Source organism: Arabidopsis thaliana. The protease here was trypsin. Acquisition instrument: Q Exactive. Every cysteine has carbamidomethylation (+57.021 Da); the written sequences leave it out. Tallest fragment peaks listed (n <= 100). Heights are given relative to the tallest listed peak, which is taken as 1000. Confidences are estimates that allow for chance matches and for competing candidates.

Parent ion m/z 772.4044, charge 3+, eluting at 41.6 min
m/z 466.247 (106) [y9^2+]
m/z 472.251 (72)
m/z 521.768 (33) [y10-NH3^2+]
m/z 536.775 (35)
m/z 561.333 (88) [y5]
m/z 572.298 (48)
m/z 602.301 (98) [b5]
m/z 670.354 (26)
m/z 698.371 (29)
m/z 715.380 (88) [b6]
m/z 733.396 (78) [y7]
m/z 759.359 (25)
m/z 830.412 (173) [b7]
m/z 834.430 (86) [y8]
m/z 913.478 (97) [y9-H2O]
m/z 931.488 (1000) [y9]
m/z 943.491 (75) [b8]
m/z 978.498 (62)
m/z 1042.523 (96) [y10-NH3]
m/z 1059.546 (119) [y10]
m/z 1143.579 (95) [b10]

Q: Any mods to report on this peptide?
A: Yes, specifically oxidation on M2.

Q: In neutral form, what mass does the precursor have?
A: 2314.191 Da, from (m/z − 1.00728) × 3.

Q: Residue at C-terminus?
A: R, that is, arginine.

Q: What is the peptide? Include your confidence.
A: VM[Oxidation]QNLIDLEALQPTGDLSSVR (0.99)

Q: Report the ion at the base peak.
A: m/z 931.488 = y9; the last 9 residues (PTGDLSSVR), charge 1+.

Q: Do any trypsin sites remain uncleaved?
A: It has none.

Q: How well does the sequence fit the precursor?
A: Using the theoretical m/z of 772.4019, one obtains an error of +3.2 ppm.

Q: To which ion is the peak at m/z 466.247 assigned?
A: The ion y9^2+ accounts for m/z 466.247: the last 9 residues (PTGDLSSVR), charge 2+.